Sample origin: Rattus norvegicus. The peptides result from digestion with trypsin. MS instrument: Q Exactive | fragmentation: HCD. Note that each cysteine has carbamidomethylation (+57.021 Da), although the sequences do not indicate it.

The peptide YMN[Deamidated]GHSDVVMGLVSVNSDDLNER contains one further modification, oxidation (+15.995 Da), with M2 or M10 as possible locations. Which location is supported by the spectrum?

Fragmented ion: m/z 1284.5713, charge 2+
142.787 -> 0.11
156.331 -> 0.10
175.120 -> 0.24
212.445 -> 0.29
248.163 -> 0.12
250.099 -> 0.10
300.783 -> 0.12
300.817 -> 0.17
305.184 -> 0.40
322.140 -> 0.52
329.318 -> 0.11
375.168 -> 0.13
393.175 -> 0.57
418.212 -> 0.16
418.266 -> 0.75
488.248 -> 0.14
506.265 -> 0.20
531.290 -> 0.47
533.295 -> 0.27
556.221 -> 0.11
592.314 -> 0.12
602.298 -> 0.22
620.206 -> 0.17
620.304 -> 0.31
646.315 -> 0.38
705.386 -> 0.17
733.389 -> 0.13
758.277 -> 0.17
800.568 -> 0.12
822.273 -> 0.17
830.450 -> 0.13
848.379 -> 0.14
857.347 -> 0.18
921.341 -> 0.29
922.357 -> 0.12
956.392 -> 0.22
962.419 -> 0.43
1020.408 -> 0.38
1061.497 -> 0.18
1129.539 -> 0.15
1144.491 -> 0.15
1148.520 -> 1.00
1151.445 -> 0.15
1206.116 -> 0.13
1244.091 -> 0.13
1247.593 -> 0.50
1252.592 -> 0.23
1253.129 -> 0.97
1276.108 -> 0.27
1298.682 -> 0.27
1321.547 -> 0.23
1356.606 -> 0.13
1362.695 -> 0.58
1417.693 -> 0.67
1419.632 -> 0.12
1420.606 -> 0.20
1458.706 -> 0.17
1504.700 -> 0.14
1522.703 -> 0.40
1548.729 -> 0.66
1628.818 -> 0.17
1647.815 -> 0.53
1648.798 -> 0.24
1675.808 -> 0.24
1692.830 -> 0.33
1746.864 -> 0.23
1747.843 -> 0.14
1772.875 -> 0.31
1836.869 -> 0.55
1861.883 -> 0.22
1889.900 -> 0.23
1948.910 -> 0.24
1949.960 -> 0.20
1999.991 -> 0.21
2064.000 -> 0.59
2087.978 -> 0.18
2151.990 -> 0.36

Modification site M2, peptide YM[Oxidation]N[Deamidated]GHSDVVMGLVSVNSDDLNER. Take b9 at 1020.408, y14 at 1548.729 and y15 at 1647.815: this evidence fits M2 and not M10.

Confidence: highly likely, 95%
Peak annotations: y1 +R at 175.120; y3 +NE at 418.212; y4 +L at 531.290; y5 +D at 646.315; y7 +SD at 848.379; y8 +N at 962.419; y9 +V at 1061.497; y10 +S at 1148.520; y11 +V at 1247.593; y13 +GL at 1417.693; y14 +M at 1548.729; y15 +V at 1647.815; y16 +V at 1746.864; y17 +D at 1861.883; y18 +S at 1948.910; y21 2+ +N[Deamidated]GH at 1129.539; b5 at 620.206; b7 +SD at 822.273; b8 +V at 921.341; b9 +V at 1020.408; b10 +M at 1151.445; b12 +GL at 1321.547; b13 +V at 1420.606; b7-CH4SO at 758.277; b8-CH4SO at 857.347